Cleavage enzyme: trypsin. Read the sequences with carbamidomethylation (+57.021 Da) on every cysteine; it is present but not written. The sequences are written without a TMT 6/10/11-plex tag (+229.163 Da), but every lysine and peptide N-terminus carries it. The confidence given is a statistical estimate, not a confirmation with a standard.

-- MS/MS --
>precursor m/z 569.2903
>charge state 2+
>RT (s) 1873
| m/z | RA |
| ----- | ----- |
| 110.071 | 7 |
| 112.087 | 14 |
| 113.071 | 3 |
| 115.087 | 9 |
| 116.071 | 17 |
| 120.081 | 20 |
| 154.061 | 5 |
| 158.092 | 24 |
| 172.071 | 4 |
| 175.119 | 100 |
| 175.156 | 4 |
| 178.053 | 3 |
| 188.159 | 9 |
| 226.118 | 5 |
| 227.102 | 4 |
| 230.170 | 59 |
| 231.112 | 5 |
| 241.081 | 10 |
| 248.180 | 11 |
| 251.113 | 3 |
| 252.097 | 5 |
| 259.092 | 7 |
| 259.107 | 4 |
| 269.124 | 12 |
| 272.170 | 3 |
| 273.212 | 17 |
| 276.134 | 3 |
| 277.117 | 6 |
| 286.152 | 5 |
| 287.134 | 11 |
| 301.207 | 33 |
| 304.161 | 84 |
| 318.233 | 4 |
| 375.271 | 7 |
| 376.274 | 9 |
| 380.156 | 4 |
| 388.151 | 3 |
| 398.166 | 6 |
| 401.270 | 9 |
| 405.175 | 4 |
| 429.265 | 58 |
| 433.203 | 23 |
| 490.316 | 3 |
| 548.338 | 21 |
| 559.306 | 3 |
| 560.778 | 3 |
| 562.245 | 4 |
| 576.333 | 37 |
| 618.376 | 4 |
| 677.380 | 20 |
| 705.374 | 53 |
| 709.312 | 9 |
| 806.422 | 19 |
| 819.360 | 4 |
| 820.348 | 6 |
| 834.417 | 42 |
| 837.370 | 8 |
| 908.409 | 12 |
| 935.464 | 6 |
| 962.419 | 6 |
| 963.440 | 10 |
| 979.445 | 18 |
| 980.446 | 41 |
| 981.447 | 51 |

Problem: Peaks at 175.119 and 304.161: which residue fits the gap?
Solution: A residue mass of 129.043, that of glutamate (E), matches the observed gap of 129.042.

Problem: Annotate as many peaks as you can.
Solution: 175.119 y1 +R, 304.161 y2 +E, 433.203 y3 +E, 562.245 y4 +E, 709.312 y5 +F, 837.370 y6 +Q, 301.207 b1 +A, 429.265 b2 +Q, 576.333 b3 +F, 705.374 b4 +E, 834.417 b5 +E, 158.092 y1-NH3, 286.152 y2-H2O, 287.134 y2-NH3, 819.360 y6-H2O, 820.348 y6-NH3, 559.306 b3-NH3, 273.212 a1, 401.270 a2, 548.338 a3, 677.380 a4, 806.422 a5, 560.778 precursor-NH3²⁺, 241.081 EE-H2O internal, 259.092 EE internal, 259.107 FE-H2O internal, 276.134 QF internal, 277.117 FE internal, 405.175 QFE internal, 112.087 R-NH3 immonium, 120.081 F immonium, 230.170 cleaved tag

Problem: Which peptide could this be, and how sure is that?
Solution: AQFEEER
Match probability: 0.99
Other candidates: none